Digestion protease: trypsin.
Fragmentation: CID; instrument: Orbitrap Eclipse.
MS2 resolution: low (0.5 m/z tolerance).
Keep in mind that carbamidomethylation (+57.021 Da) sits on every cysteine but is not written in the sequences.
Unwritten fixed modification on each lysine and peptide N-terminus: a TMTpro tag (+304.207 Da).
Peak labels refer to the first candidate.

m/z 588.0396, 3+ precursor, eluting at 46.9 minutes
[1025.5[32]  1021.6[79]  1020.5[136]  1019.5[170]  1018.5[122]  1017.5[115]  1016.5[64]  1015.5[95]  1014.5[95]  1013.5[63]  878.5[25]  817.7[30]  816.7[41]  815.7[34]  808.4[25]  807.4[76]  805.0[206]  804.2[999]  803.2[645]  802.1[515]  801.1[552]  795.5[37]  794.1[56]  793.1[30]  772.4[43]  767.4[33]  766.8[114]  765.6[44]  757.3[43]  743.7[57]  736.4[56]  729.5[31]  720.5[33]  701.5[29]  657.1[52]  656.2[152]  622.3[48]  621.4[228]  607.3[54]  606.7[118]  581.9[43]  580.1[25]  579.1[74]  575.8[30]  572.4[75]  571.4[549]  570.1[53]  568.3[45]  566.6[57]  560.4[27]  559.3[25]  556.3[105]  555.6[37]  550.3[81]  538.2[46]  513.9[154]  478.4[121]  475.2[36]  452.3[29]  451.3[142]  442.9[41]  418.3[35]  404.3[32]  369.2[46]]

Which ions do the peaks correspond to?
y1 +K (451.3), y2 +V (550.3), y3 +A (621.4), y4 +D (736.4), y5 +A (807.4), y5^2+ (404.3), y6 +A (878.5), y7 +F (1025.5), b3^2+ +KFA (478.4), b5^2+ +AD (571.4), b6^2+ +A (606.7), b7^2+ +V (656.2), y1 iso1 (452.3), y3 iso1 (622.3), y5 iso1 (808.4)

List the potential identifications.
- KFAADAVK - firm, 99%

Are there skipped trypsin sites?
1; cleavage was missed after K1.

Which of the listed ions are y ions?
y1, y2, y3, y4, y5, y6 and y7.

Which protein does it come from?
Transaldolase (TALDO1, P37837), residues 314 to 321.